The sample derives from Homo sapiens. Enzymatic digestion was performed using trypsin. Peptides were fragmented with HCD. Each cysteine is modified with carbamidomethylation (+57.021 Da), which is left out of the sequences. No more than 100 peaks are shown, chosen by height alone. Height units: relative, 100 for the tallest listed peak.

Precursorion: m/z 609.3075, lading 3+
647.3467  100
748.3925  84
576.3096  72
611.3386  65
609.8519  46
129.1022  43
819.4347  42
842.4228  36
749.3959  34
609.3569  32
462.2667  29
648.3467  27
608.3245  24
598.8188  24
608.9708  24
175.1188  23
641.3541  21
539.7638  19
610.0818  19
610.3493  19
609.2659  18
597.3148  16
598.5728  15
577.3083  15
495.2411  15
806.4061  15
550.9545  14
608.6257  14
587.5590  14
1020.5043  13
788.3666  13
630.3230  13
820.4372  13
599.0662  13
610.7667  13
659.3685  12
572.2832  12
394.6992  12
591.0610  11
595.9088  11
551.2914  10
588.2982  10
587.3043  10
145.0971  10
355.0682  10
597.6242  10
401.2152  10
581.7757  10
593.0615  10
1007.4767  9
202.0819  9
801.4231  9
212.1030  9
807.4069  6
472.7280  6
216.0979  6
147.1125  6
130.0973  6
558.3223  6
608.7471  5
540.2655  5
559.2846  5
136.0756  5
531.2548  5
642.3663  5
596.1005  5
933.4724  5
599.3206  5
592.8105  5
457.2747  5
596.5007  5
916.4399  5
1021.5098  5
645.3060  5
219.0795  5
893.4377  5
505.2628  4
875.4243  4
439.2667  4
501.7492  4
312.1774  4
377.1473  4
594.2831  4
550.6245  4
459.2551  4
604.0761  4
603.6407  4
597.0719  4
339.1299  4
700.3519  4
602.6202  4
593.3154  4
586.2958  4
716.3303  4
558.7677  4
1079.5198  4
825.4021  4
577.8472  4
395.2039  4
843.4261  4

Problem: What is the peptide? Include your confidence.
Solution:
* KLNTTTM(ox)SNATANSSIR, 99%

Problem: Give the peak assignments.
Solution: y1 = 175.1188, internal SN = 202.0819, internal NT = 216.0979, b7-H2O 2+ = 394.6992, b7-H2O 2+ isotope = 395.2039, y8-H2O 2+ = 401.2152, b4-H2O = 439.2667, b4 = 457.2747, y4 = 462.2667, b9-H2O 2+ = 495.2411, y10-H2O 2+ = 501.7492, b10-NH3 2+ = 531.2548, b10 2+ = 539.7638, b10 2+ isotope = 540.2655, b5 = 558.3223, y5-NH3 = 559.2846, y5 = 576.3096, y5 isotope = 577.3083, b11-NH3 2+ = 581.7757, y6-NH3 = 630.3230, b6-H2O = 641.3541, y6 = 647.3467, y6 isotope = 648.3467, b6 = 659.3685, y7 = 748.3925, y7 isotope = 749.3959, y8-H2O = 801.4231, b7 = 806.4061, b7 isotope = 807.4069, y8 = 819.4347, y8 isotope = 820.4372, b8-H2O = 875.4243, b8 = 893.4377, y9-NH3 = 916.4399, y9 = 933.4724, b9 = 1007.4767, y10 = 1020.5043, y10 isotope = 1021.5098

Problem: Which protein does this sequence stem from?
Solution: Protein regulator of cytokinesis 1 (PRC1, O43663), residues 487 to 503.